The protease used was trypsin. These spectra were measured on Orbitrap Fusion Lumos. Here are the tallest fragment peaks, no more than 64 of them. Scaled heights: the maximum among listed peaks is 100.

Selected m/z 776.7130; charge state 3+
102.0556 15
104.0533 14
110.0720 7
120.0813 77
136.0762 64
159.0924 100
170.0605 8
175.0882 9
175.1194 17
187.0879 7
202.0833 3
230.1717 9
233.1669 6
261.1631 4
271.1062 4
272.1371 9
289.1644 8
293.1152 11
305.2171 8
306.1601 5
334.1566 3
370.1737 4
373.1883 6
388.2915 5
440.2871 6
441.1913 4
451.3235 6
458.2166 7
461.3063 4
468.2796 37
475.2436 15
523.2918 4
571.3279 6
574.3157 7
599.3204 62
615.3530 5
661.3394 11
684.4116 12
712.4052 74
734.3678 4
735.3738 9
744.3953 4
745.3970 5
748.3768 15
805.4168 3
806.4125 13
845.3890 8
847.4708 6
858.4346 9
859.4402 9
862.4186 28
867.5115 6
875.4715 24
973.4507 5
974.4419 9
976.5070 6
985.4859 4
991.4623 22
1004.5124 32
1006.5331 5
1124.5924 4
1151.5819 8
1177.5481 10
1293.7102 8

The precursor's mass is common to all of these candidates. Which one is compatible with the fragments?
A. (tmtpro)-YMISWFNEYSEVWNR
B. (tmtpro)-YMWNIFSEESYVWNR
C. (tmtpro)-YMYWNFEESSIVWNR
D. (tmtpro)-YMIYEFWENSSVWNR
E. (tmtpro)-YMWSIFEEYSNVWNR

Answer: D

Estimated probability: 99%
What each peak is: 159.09: W immonium | 120.08: F immonium | 712.41: b3 | 136.08: Y immonium | 599.32: b2 | 468.28: b1 | 1004.51: b5 | 862.42: y7 | 875.47: b4 | 991.46: y8 | 175.12: y1 | 748.38: y6 | 102.06: E immonium | 475.24: y3 | 104.05: M immonium | 684.41: a3 | 293.12: internal YE | 661.34: y5 | 1177.55: y9 | 974.44: y8-NH3 | 272.14: y2-NH3 | 305.22: whole tag | 845.39: y7-NH3 | 289.16: y2 | 1151.58: b6 | 574.32: y4 | 458.22: y3-NH3 | 440.29: a1 | 847.47: a4 | 373.19: internal SVW | 571.33: a2 | 306.16: internal FW-CO | 973.45: y8-H2O | 202.08: internal NS | 334.16: internal FW